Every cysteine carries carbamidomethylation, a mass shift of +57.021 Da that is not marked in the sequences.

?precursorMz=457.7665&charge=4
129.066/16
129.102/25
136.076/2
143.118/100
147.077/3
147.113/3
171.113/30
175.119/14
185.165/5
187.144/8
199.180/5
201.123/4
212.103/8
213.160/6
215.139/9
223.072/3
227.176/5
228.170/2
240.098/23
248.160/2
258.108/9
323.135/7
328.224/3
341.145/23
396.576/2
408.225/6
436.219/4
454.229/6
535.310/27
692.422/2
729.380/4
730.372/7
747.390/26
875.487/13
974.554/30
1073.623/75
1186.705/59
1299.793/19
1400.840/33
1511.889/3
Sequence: AVEQTLIVVKPDGFRR
How sure: very high
Alternatives: none
PTMs: none
Chemical formula: C82H138N24O23
Error: +0.1 ppm
Matched intensity: 80%
From protein: Nucleoside diphosphate kinase (NVIE_029280, A0A060HUV7)
Protein positions: 2-17
Taxon: Nitrososphaera viennensis
Precursor neutral mass: 1827.037 Da
Order not shown by the fragments: A1-V2, E3-Q4, P11-D12, G13-R15
Assigned peaks: a2+ (143.12), y9+ (1073.62), y10+ (1186.71), y12+ (1400.84), b2+ (171.11), y8+ (974.55), y4+ (535.31), y6+ (747.39), int(EQ-H2O) (240.10), y11+ (1299.79), y1+ (175.12), y7+ (875.49), int(TL) (215.14), int(EQ) (258.11), int(TL-CO) (187.14), int(IV) (213.16), int(LI-CO) (199.18), int(IV-CO) (185.17), int(LI) (227.18), y6-H2O+ (729.38), int(TLI) (328.22), int(VK) (228.17)

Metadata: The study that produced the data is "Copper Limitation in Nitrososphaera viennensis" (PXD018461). Sampled organism(s): Nitrososphaera viennensis EN76. The study examines how the soil ammonia-oxidizing archaeon Nitrososphaera viennensis responds to copper limitation induced by the chelator TETA. Transcriptomics compared copper-limited and copper-replete cultures. Proteomics covered only two copper-limited cultures harvested on day 13, with no control proteomes. Conditions of this sample: strain: EN76; material: cells; treatment: copper limitation (TETA chelator); time: 13 days; extract: TRIzol protein extract. Cleavage enzyme: trypsin. The instrument used was Q Exactive Plus. These are deconvoluted peaks, so an ion of higher charge, the precursor included, can appear at its 1+ m/z.